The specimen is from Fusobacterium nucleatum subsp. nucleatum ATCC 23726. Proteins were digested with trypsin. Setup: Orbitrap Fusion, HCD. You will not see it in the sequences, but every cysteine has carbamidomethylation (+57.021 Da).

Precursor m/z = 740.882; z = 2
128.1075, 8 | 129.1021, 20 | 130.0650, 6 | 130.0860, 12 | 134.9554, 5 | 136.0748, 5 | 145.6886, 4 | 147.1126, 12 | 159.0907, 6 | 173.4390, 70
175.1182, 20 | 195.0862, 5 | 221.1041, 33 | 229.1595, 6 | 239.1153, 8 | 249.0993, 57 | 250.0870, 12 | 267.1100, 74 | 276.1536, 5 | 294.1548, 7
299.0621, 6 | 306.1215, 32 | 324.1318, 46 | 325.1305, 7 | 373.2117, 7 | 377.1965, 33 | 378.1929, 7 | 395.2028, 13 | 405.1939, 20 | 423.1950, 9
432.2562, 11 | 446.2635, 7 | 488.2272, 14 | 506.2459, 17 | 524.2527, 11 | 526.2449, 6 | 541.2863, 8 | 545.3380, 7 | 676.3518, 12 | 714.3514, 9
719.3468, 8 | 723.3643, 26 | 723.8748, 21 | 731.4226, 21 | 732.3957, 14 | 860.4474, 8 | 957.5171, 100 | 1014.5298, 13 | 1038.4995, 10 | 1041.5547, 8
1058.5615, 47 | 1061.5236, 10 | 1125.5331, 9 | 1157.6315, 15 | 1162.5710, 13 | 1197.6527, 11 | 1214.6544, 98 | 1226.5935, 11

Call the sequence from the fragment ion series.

With m/z 740.882 and charge 2+, the precursor has a neutral mass of 1479.749 Da.

y series from the C-terminal end, starting value H2O + H+ (19.018):
y1 175.1182: +156.1004 = R
y3 432.2562: +257.1380 = maybe E + K, or R + T; order not shown
y4 545.3380: +113.0818 = L/I
y5 731.4226: +186.0846 = W
y6 860.4474: +129.0248 = E
y7 957.5171: +97.0697 = P
y8 1058.5615: +101.0444 = T
y9 1157.6315: +99.0700 = V
y10 1214.6544: +57.0229 = G
The last y ion falls 266.10 short of MH+, which corresponds to maybe E + H; order not shown

b series read N-terminus first; origin at a proton (1.007):
b2 267.1100: +266.1027 = maybe E + H; order not shown
b3 324.1318: +57.0218 = G
b4 423.1950: +99.0632 = V
b5 524.2527: +101.0577 = T

Putting the steps together: (266.1027 Da)GVTPEWL(257.1380 Da)R. This is not a full sequence. Leu and Ile weigh the same, so both are written L.

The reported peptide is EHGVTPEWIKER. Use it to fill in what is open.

Gap 266.1027 -> EH (266.102)
Gap 257.1380 -> KE (257.138)
Whole peptide: calculated 1479.747 Da, measured 1479.749.

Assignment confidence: 99%
Ion assignments:
957.52 → y7
1214.65 → y10
267.11 → b2
249.10 → b2-H2O
1058.56 → y8
324.13 → b3
306.12 → b3-H2O
731.42 → y5
175.12 → y1
405.19 → b4-H2O
506.25 → b5-H2O
1157.63 → y9
395.20 → a4
676.35 → y11(2+)
524.25 → b5
432.26 → y3
423.20 → b4
239.12 → a2
1041.55 → y8-NH3
860.45 → y6
294.15 → internal HGV
545.34 → y4
159.09 → immonium W
195.09 → internal HG